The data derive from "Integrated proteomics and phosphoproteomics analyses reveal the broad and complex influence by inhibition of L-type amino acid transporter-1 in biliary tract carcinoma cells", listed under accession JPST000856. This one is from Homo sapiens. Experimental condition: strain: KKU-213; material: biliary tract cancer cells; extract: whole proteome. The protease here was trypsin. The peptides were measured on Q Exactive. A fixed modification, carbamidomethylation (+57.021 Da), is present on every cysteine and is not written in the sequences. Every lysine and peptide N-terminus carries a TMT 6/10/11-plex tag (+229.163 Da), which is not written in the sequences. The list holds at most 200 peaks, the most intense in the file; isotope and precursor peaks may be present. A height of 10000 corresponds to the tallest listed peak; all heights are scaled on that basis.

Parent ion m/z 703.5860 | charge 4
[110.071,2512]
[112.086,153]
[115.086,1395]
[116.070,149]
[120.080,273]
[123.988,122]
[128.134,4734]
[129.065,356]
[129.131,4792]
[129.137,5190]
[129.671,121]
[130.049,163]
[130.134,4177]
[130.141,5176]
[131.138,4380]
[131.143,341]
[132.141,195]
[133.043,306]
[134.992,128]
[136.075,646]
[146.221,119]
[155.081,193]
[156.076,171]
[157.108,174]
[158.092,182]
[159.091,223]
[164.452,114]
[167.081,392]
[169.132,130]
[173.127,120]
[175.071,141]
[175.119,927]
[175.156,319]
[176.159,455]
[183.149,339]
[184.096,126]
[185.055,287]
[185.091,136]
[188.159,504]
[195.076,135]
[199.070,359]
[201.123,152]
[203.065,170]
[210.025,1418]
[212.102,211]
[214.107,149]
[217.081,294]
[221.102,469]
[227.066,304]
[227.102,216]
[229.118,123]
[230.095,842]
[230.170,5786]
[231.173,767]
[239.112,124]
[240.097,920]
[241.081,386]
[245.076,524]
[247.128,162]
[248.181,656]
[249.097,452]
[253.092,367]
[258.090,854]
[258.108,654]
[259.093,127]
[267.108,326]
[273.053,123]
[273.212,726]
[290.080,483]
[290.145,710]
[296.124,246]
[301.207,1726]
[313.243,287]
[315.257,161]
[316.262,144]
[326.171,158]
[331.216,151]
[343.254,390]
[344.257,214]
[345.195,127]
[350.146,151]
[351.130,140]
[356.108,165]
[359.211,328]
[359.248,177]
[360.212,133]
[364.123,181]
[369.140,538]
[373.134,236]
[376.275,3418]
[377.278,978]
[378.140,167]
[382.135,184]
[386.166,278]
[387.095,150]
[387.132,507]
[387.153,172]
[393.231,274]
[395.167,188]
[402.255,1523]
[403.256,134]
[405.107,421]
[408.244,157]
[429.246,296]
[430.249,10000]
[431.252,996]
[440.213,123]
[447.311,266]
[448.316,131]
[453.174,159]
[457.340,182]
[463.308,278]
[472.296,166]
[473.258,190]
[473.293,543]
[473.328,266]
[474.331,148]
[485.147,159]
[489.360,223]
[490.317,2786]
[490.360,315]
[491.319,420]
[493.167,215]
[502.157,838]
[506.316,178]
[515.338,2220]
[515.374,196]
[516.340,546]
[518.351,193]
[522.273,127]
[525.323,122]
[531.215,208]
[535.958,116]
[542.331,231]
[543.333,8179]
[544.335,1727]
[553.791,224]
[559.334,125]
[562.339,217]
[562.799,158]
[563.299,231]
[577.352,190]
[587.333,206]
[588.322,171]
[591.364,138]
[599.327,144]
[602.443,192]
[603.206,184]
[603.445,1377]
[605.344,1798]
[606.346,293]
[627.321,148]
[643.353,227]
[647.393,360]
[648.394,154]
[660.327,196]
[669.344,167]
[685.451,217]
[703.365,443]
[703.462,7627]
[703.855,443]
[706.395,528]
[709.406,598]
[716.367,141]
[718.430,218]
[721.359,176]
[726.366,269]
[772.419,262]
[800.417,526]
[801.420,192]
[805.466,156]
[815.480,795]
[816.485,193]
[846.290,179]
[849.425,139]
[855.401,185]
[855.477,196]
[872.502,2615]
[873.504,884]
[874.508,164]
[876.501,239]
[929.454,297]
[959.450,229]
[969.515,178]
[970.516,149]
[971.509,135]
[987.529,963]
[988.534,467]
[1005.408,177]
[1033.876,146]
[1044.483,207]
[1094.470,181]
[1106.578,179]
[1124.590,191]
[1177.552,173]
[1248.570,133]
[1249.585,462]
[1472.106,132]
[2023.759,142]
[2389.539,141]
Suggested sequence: AEIPCEDEQEQEHN[Deamidated]GPLDNK [99%]
Modified residues: deamidation on N14
Explained intensity: 72%
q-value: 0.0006
Protein: SRSF protein kinase 1 (SRPK1, Q96SB4)
Order taken from the database: P4-C5, E8-Q11
Marked peaks: 110.071 (Imm-H), 128.134 (tag reporter), 129.131 (tag reporter), 129.137 (tag reporter), 130.134 (tag reporter), 130.141 (tag reporter), 131.138 (tag reporter), 131.143 (tag reporter), 132.141 (tag reporter M+1), 133.043 (Imm-C(cam)), 155.081 (internal-GP), 201.123 (internal-LD-CO), 217.081 (internal-ED-CO), 227.066 (internal-ED-H2O), 229.118 (internal-LD), 230.095 (internal-PC-CO), 230.170 (intact tag), 231.173 (intact tag M+1), 239.112 (internal-EH-CO), 240.097 (internal-EQ-H2O), 245.076 (internal-ED), 249.097 (internal-EH-H2O), 253.092 (internal-HN[Deamidated]), 258.090 (internal-PC), 258.108 (internal-EQ), 259.093 (internal-PC M+1), 267.108 (internal-EH), 273.212 (a1), 290.080 (internal-CE), 301.207 (b1), 326.171 (internal-PLD), 359.248 (y1-NH3), 364.123 (internal-EHN[Deamidated]-H2O), 369.140 (internal-EQE-H2O), 373.134 (internal-DEQ), 376.275 (y1), 377.278 (y1 M+1), 382.135 (internal-EHN[Deamidated]), 386.166 (internal-QEQ), 387.095 (internal-CED-H2O), 387.132 (internal-PCE), 387.153 (internal-EQE), 395.167 (internal-QEH), 402.255 (a2), 403.256 (a2 M+1), 405.107 (internal-CED), 408.244 (y5^2), 430.249 (b2), 431.252 (b2 M+1), 440.213 (internal-PLDN), 473.293 (y2-NH3), 490.317 (y2), 491.319 (y2 M+1), 502.157 (internal-PCED), 515.338 (a3), 516.340 (a3 M+1), 525.323 (b3-H2O), 543.333 (b3), 544.335 (b3 M+1), 553.791 (y8-H2O^2), 562.799 (y8^2), 587.333 (y3-H2O), 588.322 (y3-NH3), 605.344 (y3), 606.346 (y3 M+1), 627.321 (y9^2), 718.430 (y4), 772.419 (a5), 800.417 (b5), 801.420 (b5 M+1), 815.480 (y5), 816.485 (y5 M+1), 855.477 (y6-NH3), 872.502 (y6), 873.504 (y6 M+1), 874.508 (y6 M+2), 929.454 (b6), 969.515 (y7-H2O), 970.516 (y7-H2O M+1), 987.529 (y7), 988.534 (y7 M+1), 1044.483 (b7), 1106.578 (y8-H2O), 1124.590 (y8)